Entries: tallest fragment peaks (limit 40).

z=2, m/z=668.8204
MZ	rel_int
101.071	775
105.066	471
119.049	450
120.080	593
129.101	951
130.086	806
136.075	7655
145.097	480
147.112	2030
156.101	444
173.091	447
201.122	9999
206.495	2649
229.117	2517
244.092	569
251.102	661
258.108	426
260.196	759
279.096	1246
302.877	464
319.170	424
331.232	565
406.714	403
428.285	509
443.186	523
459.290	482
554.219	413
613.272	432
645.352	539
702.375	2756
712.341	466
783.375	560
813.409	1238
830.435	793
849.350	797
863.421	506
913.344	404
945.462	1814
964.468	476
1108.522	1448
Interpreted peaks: 147.11: y1, 260.20: y2, 331.23: y3, 459.29: y4, 645.35: y6, 702.38: y7, 830.44: y8, 945.46: y9, 1108.52: y10, 229.12: b2, 129.10: y1-H2O, 130.09: y1-NH3, 813.41: y8-NH3, 406.71: y8-H2O²⁺, 201.12: a2, 244.09: internal-DQ, 251.10: internal-YD-CO, 258.11: internal-EQ, 279.10: internal-YD, 101.07: immonium Q, 136.08: immonium Y
Interpretation: DIYDQGGEQAIK [99%]
Formula: C57H89N15O22
Theoretical neutral mass: 1335.6307 Da
Backbone bonds with an ion: 9 of 11
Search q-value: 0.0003
Species: Mus musculus
Precursor neutral mass: 1335.626 Da

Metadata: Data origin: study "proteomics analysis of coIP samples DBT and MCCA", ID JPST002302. Biological source: Mus musculus. Conditions of this sample: genotype: wild type; treatment: anti-DBT antibody pull-down. Enzyme used for proteolysis: trypsin. The instrument in this experiment was Q Exactive; ions were fragmented by HCD.